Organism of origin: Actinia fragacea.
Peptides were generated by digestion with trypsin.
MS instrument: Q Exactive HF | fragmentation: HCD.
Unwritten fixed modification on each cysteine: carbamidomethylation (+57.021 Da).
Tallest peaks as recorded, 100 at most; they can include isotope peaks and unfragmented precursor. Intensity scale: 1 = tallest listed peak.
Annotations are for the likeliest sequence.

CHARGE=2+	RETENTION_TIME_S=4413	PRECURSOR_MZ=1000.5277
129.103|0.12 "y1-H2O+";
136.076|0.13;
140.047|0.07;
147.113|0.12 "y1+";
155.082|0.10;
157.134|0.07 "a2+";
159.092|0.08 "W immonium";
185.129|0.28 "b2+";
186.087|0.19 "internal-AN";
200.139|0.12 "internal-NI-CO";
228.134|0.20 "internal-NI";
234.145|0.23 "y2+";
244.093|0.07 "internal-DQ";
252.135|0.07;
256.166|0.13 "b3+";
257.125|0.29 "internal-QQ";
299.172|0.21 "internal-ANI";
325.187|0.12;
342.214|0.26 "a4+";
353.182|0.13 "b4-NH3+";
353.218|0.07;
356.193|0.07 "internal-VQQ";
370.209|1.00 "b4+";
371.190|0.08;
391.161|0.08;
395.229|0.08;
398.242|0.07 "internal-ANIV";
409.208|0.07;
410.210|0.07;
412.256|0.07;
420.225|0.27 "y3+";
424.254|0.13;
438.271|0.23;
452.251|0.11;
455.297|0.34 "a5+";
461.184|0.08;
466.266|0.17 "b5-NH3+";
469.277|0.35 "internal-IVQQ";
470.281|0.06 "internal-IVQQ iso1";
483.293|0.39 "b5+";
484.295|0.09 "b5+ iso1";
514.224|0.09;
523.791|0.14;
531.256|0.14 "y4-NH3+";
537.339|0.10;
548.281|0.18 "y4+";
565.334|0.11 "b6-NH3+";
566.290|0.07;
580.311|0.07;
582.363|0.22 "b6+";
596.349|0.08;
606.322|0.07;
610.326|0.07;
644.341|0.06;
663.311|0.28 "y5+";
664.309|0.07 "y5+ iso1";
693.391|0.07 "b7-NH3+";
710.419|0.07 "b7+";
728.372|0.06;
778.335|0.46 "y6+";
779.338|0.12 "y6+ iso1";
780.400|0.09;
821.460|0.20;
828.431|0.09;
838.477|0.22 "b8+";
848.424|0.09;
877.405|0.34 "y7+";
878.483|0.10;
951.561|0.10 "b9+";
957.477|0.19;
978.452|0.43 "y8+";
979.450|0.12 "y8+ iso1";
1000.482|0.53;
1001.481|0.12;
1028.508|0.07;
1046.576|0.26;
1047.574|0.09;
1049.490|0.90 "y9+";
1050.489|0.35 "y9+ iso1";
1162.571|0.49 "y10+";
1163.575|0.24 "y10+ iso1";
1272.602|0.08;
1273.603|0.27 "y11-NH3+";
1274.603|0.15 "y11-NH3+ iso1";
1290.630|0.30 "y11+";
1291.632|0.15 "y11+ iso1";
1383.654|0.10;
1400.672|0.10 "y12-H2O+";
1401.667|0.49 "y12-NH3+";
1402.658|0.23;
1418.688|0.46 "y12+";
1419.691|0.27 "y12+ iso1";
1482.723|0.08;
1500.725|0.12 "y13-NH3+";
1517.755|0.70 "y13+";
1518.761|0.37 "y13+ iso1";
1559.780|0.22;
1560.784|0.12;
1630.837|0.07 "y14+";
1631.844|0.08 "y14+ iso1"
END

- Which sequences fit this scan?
  IAANIVQQLATVDDQWSK (prob. 0.99)

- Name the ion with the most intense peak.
  m/z 370.209 is b4+: the first 4 residues (IAAN), charge 1+.

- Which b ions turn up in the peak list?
  b2, b3, b4, b5, b6, b7, b8 and b9.

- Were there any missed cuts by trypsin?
  Missed sites: 0.